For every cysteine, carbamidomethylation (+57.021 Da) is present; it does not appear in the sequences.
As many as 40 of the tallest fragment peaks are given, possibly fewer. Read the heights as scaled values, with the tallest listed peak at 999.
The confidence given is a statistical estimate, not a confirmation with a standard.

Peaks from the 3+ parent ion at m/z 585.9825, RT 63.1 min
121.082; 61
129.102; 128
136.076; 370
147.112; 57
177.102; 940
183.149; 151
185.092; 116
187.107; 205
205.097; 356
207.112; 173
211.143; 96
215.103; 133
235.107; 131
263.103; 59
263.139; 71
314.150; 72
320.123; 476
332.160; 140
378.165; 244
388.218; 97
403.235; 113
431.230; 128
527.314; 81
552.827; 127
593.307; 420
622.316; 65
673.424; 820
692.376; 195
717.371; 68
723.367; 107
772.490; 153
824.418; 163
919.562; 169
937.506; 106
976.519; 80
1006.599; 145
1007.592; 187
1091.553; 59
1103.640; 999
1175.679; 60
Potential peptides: {"GFDVYAPSFVPTSLKK": "99%"}
Modifications: none
Calculated mass: 1754.9243 Da
Error: +0.8 ppm
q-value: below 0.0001
Organism: Sordaria macrospora
Stretches of unproven order: G1-F2, V4-A6, P11-K15
Peaks accounted for: {"y1-H2O": 129.10, "imm(Y)": 136.08, "y1": 147.11, "a2": 177.10, "internal PS": 185.09, "internal DV-CO": 187.11, "b2": 205.10, "internal YA-CO": 207.11, "internal DV": 215.10, "internal YA": 235.11, "internal FD": 263.10, "internal VY": 263.14, "b3": 320.12, "internal YAP": 332.16, "internal DVY": 378.17, "internal VYAP": 431.23, "internal PTSLK": 527.31, "y6": 673.42, "y7": 772.49, "y8": 919.56, "y9": 1006.60, "y10": 1103.64}
Likely also present: LPIVDKDGNLVSMISR [z=3] - b2 211.14, y5 593.31, y6 692.38, y9 976.52, y10 1091.55

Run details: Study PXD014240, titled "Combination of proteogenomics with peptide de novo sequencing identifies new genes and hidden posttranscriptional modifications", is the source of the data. The sample was obtained from Sordaria macrospora. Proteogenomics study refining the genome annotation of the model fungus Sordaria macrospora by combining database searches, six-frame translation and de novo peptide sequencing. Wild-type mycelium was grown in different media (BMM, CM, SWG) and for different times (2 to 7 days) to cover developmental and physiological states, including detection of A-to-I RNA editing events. The sample: strain: R19027 (wild type); genotype: wild type; genome: PRJNA391581; material: mycelium; time: 7 days; medium: BMM liquid medium; method: trypsin digestion, pH 8. Proteins were subjected to digestion with trypsin.